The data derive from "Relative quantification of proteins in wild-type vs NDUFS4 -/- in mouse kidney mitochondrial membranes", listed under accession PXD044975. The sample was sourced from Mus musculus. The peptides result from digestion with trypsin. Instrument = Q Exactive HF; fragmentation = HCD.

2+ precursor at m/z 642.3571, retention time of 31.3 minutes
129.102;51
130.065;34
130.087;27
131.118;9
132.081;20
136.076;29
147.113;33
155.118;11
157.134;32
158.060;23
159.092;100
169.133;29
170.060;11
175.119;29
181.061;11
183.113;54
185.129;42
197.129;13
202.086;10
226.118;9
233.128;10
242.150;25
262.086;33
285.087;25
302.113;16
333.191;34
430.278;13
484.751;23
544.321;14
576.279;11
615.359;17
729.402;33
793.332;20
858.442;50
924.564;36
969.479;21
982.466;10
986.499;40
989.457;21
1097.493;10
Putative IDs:
1) LAIQENANALAR [99%]
Mods: none; Theoretical neutral mass: 1282.6993 Da; Error: +0.2 ppm; Share of listed intensity explained: 30%; Bonds covered: 8 of 11; Protein match: Fructose-bisphosphate aldolase B (Aldob, Q91Y97); Species: Mus musculus; Precursor neutral mass: 1282.700 Da; Specificity: one end was not made by the enzyme; Order not fixed by the main ion series: L1-A2, A9-A11
Marked peaks:
| m/z | ion |
|---|---|
| 157.134 | a2 |
| 175.119 | y1 |
| 185.129 | b2 |
| 430.278 | y4 |
| 484.751 | y9-H2O²⁺ |
| 544.321 | y5 |
| 615.359 | y6 |
| 729.402 | y7 |
| 858.442 | y8 |
| 969.479 | y9-NH3 |
| 986.499 | y9 |